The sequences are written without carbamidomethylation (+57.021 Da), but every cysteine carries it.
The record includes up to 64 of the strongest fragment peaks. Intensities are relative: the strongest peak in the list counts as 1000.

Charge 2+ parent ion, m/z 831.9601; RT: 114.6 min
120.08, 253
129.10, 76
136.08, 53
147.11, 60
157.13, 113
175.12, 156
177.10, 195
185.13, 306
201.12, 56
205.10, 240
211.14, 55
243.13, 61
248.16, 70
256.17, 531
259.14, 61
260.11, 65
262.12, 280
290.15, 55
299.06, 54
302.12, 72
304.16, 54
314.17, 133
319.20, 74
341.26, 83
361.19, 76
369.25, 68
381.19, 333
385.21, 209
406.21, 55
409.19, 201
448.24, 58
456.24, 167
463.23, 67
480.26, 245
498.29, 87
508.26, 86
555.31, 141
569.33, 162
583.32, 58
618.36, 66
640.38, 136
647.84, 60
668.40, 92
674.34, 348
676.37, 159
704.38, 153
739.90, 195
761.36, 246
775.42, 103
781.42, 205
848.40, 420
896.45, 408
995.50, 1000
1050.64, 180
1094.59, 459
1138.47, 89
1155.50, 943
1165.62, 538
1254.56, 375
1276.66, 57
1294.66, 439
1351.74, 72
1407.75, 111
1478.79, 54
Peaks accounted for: 175.12 y1; 290.15 y2; 618.36 y5; 781.42 y6; 896.45 y7; 995.50 y8; 1094.59 y9; 1165.62 y10; 583.32 y10 2+; 1294.66 y11; 647.84 y11 2+; 1407.75 y12; 704.38 y12 2+; 1478.79 y13; 739.90 y13 2+; 775.42 y14 2+; 185.13 b2; 256.17 b3; 369.25 b4; 498.29 b5; 569.33 b6; 668.40 b7; 1276.66 y11-H2O; 157.13 a2; 341.26 a4; 243.13 internal LE; 314.17 internal ALE; 385.21 internal AALE; 136.08 imm(Y)
Sequence: IAALEAVVDYTKVDR (prob. 99%)
Modifications: none | Monoisotopic mass: 1661.8988 Da | Share of listed intensity explained: 50% | Backbone bonds with an ion: 12 of 14 | Neutral mass: 1661.906 Da | Residues whose order the peaks leave open: T11-V13

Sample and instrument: Sample organism: Homo sapiens. Sample conditions: strain: HEK293T; material: cells. Peptides were generated by digestion with trypsin. Tandem mass spectra were obtained by HCD.